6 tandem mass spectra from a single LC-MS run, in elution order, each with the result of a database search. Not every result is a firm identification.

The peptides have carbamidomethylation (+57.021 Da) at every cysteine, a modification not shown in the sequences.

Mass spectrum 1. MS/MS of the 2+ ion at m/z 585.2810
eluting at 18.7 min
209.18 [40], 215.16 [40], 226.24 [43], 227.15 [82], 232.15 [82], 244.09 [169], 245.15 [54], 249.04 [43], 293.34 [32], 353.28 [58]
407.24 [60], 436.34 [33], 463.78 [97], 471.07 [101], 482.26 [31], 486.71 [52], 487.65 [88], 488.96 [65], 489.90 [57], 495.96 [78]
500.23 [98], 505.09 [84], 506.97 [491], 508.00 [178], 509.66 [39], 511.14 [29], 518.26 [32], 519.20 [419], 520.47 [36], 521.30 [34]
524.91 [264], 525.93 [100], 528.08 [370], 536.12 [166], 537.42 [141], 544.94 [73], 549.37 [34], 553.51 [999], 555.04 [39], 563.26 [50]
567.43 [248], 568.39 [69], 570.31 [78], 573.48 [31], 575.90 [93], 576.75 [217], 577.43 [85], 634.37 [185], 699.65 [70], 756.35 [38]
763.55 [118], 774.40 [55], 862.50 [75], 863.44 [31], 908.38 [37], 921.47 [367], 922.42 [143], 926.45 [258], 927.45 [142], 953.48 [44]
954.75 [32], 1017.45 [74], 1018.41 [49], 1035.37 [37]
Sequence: DQYEK[+6.0201]M[+15.9949]AEK[+6.0201] (high)
Modified residues: a heavy SILAC label on K5, oxidation on M6 and a heavy SILAC label on K9
Order not fixed by the main ion series: A7-E8
Peak identities: b2-NH3 227.15, b2 244.09, y3 353.28, b3 407.24, y7^2 463.78, y4-H2O 482.26, y4 500.23, b4-H2O 518.26, b4-NH3 519.20, y8^2 528.08, b4 536.12, y5 634.37, y6 763.55, y7-H2O 908.38, y7 926.45, y7 13C 927.45, b8 1017.45, b8 13C 1018.41

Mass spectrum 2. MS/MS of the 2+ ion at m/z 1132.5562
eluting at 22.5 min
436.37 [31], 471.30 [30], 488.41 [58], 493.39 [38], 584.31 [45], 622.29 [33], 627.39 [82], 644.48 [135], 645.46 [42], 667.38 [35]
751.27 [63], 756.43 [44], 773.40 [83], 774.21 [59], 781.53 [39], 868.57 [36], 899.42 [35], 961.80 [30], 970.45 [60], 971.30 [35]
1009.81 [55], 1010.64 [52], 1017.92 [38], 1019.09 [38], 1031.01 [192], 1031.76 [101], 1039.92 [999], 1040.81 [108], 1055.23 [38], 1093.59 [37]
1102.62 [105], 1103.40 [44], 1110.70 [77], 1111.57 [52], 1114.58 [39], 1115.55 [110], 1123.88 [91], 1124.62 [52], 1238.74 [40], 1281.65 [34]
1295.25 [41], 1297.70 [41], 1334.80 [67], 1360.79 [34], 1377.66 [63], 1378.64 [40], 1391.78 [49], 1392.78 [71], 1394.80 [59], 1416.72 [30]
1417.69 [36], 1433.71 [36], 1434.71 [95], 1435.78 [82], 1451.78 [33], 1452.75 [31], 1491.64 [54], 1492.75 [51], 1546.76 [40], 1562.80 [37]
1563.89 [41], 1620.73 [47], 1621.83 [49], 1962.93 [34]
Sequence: GEP[+15.9949]GATGVQGPP[+15.9949]GPAGEEGKRGAR (very low)
Peak identities: y6-NH3 627.39, y6 644.48, y6 13C 645.46, b8-H2O 667.38, y7-NH3 756.43, y7 773.40, y18^2 868.57, y22^2 1039.92, y11-NH3 1110.70, y11-NH3 13C 1111.57, precursor-H2O^2 1123.88, y13 1297.70, a16 1334.80, y14-NH3 1377.66, y14-NH3 13C 1378.64, y14 1394.80, y15-H2O 1433.71, y15-NH3 1434.71, y15-NH3 13C 1435.78, y15 1451.78, y15 13C 1452.75, b17 1491.64, b17 13C 1492.75, y16-NH3 1562.80, y16-NH3 13C 1563.89, b18 1620.73, b18 13C 1621.83

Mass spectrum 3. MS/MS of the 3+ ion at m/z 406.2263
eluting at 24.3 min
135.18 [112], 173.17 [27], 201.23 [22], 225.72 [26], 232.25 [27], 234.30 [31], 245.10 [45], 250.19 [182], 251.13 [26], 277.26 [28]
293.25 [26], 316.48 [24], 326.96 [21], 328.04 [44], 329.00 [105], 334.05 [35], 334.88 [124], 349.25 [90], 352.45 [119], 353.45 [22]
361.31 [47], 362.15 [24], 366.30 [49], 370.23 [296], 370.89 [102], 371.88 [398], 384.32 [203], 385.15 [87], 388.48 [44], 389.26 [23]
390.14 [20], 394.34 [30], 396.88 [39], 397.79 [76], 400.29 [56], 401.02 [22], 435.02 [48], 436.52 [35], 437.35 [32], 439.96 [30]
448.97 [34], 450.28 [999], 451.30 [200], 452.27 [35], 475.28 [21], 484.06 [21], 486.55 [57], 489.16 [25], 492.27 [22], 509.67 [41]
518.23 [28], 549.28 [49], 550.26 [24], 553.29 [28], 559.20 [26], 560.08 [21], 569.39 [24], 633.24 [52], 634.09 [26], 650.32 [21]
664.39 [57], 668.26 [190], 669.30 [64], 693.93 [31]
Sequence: VK[+6.0201]GDM[+15.9949]DVTVPK[+6.0201] (high)
Modified residues: a heavy SILAC label on K2, oxidation on M5 and a heavy SILAC label on K11
Order not fixed by the main ion series: V1-K2, G3-M5, P10-K11
Peak identities: y1-H2O 135.18, y2 250.19, b6^2 334.88, y3 349.25, b7^2 384.32, y4 450.28, y4 13C 451.30, y9^2 492.27, y5 549.28, b5 553.29, y6 664.39, b6 668.26, b6 13C 669.30

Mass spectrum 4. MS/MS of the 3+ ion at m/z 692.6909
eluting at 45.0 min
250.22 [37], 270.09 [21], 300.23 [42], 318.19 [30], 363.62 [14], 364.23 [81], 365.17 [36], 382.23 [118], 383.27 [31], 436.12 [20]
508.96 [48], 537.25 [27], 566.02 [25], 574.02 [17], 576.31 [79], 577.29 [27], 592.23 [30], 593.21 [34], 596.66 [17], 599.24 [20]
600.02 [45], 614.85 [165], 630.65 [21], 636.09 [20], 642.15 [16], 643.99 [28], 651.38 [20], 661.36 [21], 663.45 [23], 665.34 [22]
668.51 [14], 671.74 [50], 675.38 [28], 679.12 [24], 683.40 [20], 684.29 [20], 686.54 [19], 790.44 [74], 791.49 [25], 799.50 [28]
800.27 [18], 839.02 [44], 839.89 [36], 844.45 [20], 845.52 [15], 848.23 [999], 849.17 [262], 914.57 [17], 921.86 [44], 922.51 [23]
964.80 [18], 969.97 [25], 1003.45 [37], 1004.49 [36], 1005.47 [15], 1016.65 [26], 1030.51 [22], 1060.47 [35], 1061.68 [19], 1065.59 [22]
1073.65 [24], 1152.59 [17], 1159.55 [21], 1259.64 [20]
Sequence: FSM[+15.9949]PGFK[+6.0201]GEGPEVDVNLPK[+6.0201] (high)
Modified residues: oxidation on M3, a heavy SILAC label on K7 and a heavy SILAC label on K19
Order not fixed by the main ion series: F1-S2, P4-F6, G8-E9, P11-E12, V13-D14, V15-L17, P18-K19
Peak identities: y2 250.22, b3-H2O 364.23, b3 382.23, b3 13C 383.27, y10^2 537.25, y5 576.31, y5 13C 577.29, y17^3 614.85, b6-H2O 665.34, b6 683.40, y7 790.44, y7 13C 791.49, y16^2 848.23, b9 1003.45, y9 1016.65, b10 1060.47, y10 1073.65, y12 1259.64

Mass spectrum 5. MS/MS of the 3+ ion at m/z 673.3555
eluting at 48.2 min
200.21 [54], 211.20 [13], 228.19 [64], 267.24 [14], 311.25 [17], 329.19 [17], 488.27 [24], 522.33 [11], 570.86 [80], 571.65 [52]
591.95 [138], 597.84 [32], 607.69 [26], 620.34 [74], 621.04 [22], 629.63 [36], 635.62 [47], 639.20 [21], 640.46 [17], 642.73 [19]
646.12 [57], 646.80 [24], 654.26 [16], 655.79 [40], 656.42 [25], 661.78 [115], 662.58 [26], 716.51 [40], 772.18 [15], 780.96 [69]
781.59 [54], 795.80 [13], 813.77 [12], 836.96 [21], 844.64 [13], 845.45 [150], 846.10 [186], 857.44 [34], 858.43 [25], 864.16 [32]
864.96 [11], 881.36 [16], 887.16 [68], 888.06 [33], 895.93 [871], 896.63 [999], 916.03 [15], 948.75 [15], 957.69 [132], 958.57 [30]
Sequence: NLTEEM[+15.9949]AGLDENIAK[+6.0201]LTK[+6.0201] (fairly high)
Modified residues: oxidation on M6, a heavy SILAC label on K15 and a heavy SILAC label on K18
Order not fixed by the main ion series: N1-L2, M6-A7, G8-L9, D10-K18
Peak identities: a2 200.21, b2 228.19, b9^2 488.27, y11^2 607.69, y13^2 716.51, y14^2 780.96, y15^2 845.45, y16^2 895.93

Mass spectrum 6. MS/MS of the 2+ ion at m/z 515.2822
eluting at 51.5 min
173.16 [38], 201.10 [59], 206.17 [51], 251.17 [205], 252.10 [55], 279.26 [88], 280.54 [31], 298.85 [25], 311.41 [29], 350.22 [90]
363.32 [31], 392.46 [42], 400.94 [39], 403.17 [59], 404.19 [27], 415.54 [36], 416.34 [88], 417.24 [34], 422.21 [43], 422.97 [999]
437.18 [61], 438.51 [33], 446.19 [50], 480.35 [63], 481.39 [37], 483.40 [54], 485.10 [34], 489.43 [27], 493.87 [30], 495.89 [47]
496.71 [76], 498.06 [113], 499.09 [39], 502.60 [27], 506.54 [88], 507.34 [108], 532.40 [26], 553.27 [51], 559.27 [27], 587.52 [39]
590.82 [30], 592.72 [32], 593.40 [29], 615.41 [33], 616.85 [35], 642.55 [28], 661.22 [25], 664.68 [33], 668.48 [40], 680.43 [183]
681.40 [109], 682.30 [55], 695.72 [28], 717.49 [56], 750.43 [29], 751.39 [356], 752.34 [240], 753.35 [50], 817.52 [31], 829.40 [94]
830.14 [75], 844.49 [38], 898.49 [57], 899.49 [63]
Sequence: LSFEGELTK[+6.0201] (low)
Peak identities: a2 173.16, b2 201.10, y3-NH3 350.22, precursor-H2O^2 506.54, y5 553.27, y7 829.40, y8-H2O 898.49, y8-NH3 899.49

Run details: The sample analysed here came from Mus musculus. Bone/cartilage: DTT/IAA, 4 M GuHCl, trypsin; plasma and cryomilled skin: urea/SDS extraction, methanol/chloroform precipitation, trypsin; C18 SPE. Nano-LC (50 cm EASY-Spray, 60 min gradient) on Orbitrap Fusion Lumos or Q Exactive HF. Sample details: treatment: pulsed SILAC heavy lysine diet. The digest was prepared with trypsin. Dissociation method: CID. Fragments were measured at unit resolution, so match them within 0.5 m/z.